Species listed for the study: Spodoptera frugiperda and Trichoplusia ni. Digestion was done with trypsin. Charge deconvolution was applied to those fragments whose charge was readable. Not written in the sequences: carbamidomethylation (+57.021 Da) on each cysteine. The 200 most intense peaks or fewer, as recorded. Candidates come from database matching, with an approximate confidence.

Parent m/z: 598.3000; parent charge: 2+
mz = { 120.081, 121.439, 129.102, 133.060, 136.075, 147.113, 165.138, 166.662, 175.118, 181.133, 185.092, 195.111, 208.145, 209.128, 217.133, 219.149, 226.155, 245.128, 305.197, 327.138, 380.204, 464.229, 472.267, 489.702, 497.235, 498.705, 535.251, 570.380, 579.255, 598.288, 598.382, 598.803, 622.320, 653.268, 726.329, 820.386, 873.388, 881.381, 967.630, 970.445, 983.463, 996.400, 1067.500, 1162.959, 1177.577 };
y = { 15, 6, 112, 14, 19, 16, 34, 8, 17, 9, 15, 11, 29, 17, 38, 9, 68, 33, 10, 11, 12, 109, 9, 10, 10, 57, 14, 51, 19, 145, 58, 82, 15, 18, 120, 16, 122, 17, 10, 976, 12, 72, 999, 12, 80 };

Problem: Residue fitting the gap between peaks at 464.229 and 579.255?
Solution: Observed 115.026, residue mass 115.027, matched to aspartate (D).

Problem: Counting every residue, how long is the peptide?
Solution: Number of residues: 10.

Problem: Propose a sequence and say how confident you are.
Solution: KPPFFDGMTR
ID confidence: 99%
Not ruled out: none found

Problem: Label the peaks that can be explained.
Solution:
y1	175.118
y4	464.229
y5	579.255
y6	726.329
y7	873.388
y8	970.445
y9	1067.500
b2	226.155
b2-H2O	208.145
b2-NH3	209.128
b3-H2O	305.197
internal PP	195.111
internal PF-CO	217.133
internal PF	245.128
Imm-F	120.081

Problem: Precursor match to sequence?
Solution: The mass error is -0.1 ppm, as the calculated m/z is 598.3001.

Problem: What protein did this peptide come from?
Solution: Cytoplasmic aconitate hydratase (LOC113491646, A0A7E5V8A9, Trichoplusia ni), residues 649 to 658.

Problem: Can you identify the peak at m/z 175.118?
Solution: m/z: 175.118 | Ion: y1 | Description: the last residue (R), charge 1+